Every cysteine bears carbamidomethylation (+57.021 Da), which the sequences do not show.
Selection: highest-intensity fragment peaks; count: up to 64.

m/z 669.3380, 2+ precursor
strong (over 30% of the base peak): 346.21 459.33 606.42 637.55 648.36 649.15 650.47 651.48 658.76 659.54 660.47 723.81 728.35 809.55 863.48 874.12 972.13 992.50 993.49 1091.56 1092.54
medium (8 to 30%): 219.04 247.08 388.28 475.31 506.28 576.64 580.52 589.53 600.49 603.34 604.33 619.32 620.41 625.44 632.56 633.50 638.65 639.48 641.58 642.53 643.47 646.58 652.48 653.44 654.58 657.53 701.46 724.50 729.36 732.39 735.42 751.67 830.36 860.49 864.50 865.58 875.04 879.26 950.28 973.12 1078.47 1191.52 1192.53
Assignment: M[Oxidation]VVEQEFAQIK [near certain, 99%]
Chemical formula: C59H96N14O19S
Mass error: -6.2 ppm
Bonds covered: 9 of 10
Neutral mass: 1336.661 Da
Ion assignments: a2+ (219.04); b2+ (247.08); b3+ (346.21); y3+ (388.28); y4+ (459.33); b4+ (475.31); b5+ (603.34); y5+ (606.42); b6+ (732.39); y6+ (735.42); y7+ (863.48); y7+ 13C (864.50); b7+ (879.26); y8+ (992.50); y8+ 13C (993.49); b9+ (1078.47); y9+ (1091.56); y9+ 13C (1092.54); b10+ (1191.52); b10+ 13C (1192.53)

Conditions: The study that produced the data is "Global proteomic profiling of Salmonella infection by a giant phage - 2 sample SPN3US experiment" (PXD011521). Enzyme used for proteolysis: trypsin. Mass spectrometer used: LTQ Orbitrap Velos. Expect fragment mass errors of up to 0.5 m/z.